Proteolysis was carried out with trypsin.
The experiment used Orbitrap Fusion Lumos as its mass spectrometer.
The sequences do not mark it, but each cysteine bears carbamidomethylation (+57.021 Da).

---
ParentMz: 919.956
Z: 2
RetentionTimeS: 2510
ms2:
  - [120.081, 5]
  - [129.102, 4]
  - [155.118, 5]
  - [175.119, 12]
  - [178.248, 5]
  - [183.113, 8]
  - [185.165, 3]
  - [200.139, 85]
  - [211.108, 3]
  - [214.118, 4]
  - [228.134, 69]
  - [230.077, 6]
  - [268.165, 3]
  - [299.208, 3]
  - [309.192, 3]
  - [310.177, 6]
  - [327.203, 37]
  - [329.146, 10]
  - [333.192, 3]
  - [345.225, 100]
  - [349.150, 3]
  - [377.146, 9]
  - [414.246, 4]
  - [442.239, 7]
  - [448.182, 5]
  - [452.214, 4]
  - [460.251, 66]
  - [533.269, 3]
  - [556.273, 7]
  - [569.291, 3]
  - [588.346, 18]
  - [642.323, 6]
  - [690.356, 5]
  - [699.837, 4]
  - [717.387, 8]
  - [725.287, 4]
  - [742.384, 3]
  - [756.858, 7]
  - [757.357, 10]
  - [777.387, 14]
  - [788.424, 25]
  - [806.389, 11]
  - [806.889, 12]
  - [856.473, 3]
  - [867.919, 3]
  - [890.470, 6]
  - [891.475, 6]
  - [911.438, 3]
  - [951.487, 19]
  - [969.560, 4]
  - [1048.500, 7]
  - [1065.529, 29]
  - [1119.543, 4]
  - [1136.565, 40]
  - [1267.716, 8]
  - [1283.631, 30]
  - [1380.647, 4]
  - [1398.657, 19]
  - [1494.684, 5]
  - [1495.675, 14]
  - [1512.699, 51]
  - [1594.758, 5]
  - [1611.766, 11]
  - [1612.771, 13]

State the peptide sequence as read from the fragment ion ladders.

From precursor m/z 919.956 and charge 2+, the neutral mass comes to 1837.897 Da.

The y-ion series, read from the C-terminus, with a start of 19.018 (water plus a proton):
y1 175.119: +156.101 = R
y3 345.225: +170.106 = a gap that fits A + V, or G + L/I (order open)
y4 460.251: +115.026 = possibly D
y5 588.346: +128.095 = K
y6 717.387: +129.041 = E
y7 788.424: +71.037 = A
y8 951.487: +163.063 = Y
y9 1065.529: +114.042 = N
y10 1136.565: +71.036 = A
y11 1283.631: +147.066 = F
y12 1398.657: +115.026 = D
y13 1512.699: +114.042 = N
y14 1611.766: +99.067 = V
What remains between the final y ion and the whole peptide (MH+)? 227.14 = a gap that fits A + R, or L/I + N, or Q + V (order open)

b ions read from the N-terminal end; the starting point is a proton (1.007):
b2 228.134: +227.127 = a gap that fits A + R, or L/I + N, or Q + V (order open)
b3 327.203: +99.069 = V
b5 556.273: +229.070 = a gap that fits D + N (order open)
b 1494.684: +938.411 = residues not identified by this step
Subtract the last b ion from the whole peptide (MH+, less water): 326.21 = residues not identified by this step

So far the sequence reads <227.127>VNDFANYAEK<115.026><170.106>R, with masses in place of the unread parts.

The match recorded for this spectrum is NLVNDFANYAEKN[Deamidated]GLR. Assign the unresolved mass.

NL weighs 227.127, for the gap of 227.127.
N[Deamidated] weighs 115.027, for the gap of 115.026.
GL weighs 170.106, for the gap of 170.106.
Its calculated mass is 1837.896 Da, and the precursor gives 1837.897.

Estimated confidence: 99%
What each peak is: y1 175.119 | y3 345.225 | y4 460.251 | y5 588.346 | y6 717.387 | y7 788.424 | y8 951.487 | y9 1065.529 | y9^2 533.269 | y10 1136.565 | y11 1283.631 | y11^2 642.323 | y12 1398.657 | y12^2 699.837 | y13 1512.699 | y13^2 756.858 | y14 1611.766 | y14^2 806.389 | b2 228.134 | b3 327.203 | b5 556.273 | b13 1494.684 | y4-18 442.239 | y9-17 1048.500 | y10-17 1119.543 | y12-18 1380.647 | y13-17 1495.675 | y14-17 1594.758 | b2-17 211.108 | b3-18 309.192 | b3-17 310.177 | b7-17 757.357 | a2 200.139 | a3 299.208 | parent-17^2 911.438 | internal VN 214.118 | internal ND 230.077 | internal VND 329.146 | internal ANY 349.150 | internal NDF 377.146 | internal NDFA 448.182 | imm(F) 120.081 | y14^2 M+1 806.889 | y14 M+1 1612.771